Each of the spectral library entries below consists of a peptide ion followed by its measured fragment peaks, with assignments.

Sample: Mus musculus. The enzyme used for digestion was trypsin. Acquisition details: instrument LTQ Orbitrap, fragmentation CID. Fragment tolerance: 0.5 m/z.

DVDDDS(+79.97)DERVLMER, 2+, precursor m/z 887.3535
354.5 1
383.3 1
439.2 1
466.9 3 y7^2+
475.1 1
529.5 1
531.6 1
548.4 2
550.5 1
558.9 1
604.5 1
608.0 4 y9^2+
616.3 15 y10-98^2+
647.5 4 y5
652.5 2
665.5 10 y10^2+
674.0 9 y11-98^2+
723.3 4
731.7 3 y12-98^2+
744.1 2 b7-98
772.0 3
780.6 7
781.3 4
790.8 1
795.3 2
801.3 1
821.5 2
829.5 13
830.1 23 y13^2+
830.7 1
838.3 100 prec-98^2+
839.0 40
843.7 3
844.7 1
847.9 3
868.9 1
869.8 3
870.5 2
873.4 2
878.3 2
932.5 3 y7
1058.5 2
1127.4 3 b9
1214.3 3 y9
1322.1 1
1340.3 2
1501.1 1
1528.6 2
1541.6 1
1599.0 1
Estimated probability: 99%

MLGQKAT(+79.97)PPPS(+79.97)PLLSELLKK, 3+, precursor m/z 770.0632
354.2 1
454.1 1
501.2 1
520.8 3 y9^2+
586.1 1
653.1 2
656.0 1
691.0 1
692.4 3 y12-18^2+
695.5 1
699.0 2
701.0 19 y13-98^2+
701.7 7
705.0 8
711.2 3
712.4 20 b7-98
713.2 3 b7-98 isotope
717.5 2 y6
718.2 2
726.2 2
726.9 1
731.6 3
737.6 100 prec-98^3+
738.5 4
741.2 4
747.8 2 b14-98^2+
750.1 54 y13^2+
751.1 1
761.4 2
786.4 1
791.3 4
792.0 1
794.1 1
802.8 1
810.2 5 b7
811.3 3 b7 isotope
815.4 2
830.5 1
855.6 1
860.3 1
870.2 1
886.1 1
888.1 2
891.1 1
892.3 2
907.2 1
912.2 2 b17-98^2+
932.3 2
940.1 1
960.1 1
974.3 1
983.5 5 y18-98^2+
984.1 1
991.7 1
1032.8 7
1040.4 3
1089.0 3 y19^2+
1206.9 1
1304.4 1
Estimated probability: 99%